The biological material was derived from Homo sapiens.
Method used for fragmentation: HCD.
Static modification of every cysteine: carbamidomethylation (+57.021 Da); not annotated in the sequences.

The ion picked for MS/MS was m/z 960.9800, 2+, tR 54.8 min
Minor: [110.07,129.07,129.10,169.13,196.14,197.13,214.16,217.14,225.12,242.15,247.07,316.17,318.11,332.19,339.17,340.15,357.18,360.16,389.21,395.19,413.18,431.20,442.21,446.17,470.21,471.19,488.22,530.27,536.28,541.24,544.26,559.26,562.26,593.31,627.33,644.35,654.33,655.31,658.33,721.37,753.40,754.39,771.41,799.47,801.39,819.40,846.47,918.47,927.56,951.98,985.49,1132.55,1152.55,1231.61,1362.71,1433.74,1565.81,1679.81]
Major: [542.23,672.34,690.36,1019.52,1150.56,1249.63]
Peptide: QIDMALVMTVEPGFGGQK, almost certain
Chemical formula: C84H137N21O26S2
Calculated monoisotopic mass: 1919.9485 Da
Precursor error: -1.6 ppm
Source protein: Ribulose-phosphate 3-epimerase (RPE, Q96AT9)
Location: 134-151
Organism: Homo sapiens
Neutral mass: 1919.945 Da
Order not shown by the fragments: Q1-I2, G16-K18
Assignments: y3 332.19, y4 389.21, y5 536.28, y6 593.31, y7 690.36, y8 819.40, y9 918.47, y10 1019.52, y11 1150.56, y12 1249.63, y13 1362.71, y14 1433.74, y16 1679.81, b2 242.15, b3 357.18, b4 488.22, b5 559.26, b6 672.34, b7 771.41, b11 1231.61, y1-H2O 129.10, y8-H2O 801.39, y11-H2O 1132.55, b2-NH3 225.12, b3-H2O 339.17, b3-NH3 340.15, b4-H2O 470.21, b4-NH3 471.19, b5-NH3 542.23, b6-H2O 654.33, b6-NH3 655.31, b7-H2O 753.40, b7-NH3 754.39, b9-H2O 985.49, a2 214.16, a6 644.35, parent-H2O++ 951.98, internal DM 247.07, internal MAL 316.17, internal DMA 318.11, internal IDM 360.16, internal IDMA 431.20